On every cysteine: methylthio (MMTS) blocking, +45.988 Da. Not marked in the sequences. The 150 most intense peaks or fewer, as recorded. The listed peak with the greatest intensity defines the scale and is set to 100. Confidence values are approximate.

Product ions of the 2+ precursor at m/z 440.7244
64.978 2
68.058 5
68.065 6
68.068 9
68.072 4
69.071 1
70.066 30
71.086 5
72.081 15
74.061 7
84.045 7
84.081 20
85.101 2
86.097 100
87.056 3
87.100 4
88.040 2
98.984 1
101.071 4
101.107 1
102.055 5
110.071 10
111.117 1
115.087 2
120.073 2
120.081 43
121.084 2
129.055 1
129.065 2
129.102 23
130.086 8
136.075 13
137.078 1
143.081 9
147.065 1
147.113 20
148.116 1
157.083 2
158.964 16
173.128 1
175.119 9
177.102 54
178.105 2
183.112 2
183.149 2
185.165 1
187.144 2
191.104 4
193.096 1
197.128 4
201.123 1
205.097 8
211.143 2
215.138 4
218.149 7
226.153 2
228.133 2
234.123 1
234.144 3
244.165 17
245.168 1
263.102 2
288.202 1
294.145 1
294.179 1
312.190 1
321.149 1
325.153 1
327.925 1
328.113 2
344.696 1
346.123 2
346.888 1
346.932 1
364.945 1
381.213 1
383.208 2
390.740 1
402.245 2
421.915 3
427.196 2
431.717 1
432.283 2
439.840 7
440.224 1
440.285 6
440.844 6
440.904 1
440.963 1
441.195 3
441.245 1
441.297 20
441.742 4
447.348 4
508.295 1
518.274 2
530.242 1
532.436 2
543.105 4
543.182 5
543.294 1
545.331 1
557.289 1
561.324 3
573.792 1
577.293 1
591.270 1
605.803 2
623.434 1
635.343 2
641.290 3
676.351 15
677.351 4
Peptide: GFDETLAK - fairly high, 95%
Modifications: none | Chemical formula: C39H61N9O14 | Precursor mass error: +0.5 ppm | Explained intensity: 54% | Backbone bonds with an ion: 5 of 7 | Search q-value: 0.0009 | Protein match: Serine/threonine-protein kinase mTOR (MTOR, P42345) | Residues: 244-251 | Residues the ladder does not order: G1-F2, T5-L6
Identified fragments:
- 74.06: immonium T
- 84.05: immonium E-H2O
- 84.08: immonium K-NH3
- 86.10: immonium L/I
- 87.10: immonium L/I isotope
- 88.04: immonium D
- 101.11: immonium K
- 102.06: immonium E
- 120.08: immonium F
- 121.08: immonium F isotope
- 129.10: y1-H2O
- 130.09: y1-NH3
- 147.11: y1
- 148.12: y1 isotope
- 177.10: a2
- 178.11: a2 isotope
- 187.14: int TL-CO
- 197.13: int TL-H2O
- 201.12: y2-NH3
- 205.10: b2
- 215.14: int TL
- 218.15: y2
- 263.10: int FD
- 328.11: int DET-H2O
- 346.12: int DET
- 431.72: parent-H2O 2+
- 432.28: y4
- 561.32: y5
- 676.35: y6
- 677.35: y6 isotope

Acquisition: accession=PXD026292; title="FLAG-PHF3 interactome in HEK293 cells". Organism: Homo sapiens. Sample details: strain: HEK293T; material: cells (anti-FLAG immunoprecipitate); time: 48 h after transfection; extract: glycine eluate, trypsin digest. Protein cleavage by trypsin. Spectra were acquired by HCD fragmentation; the instrument was Q Exactive.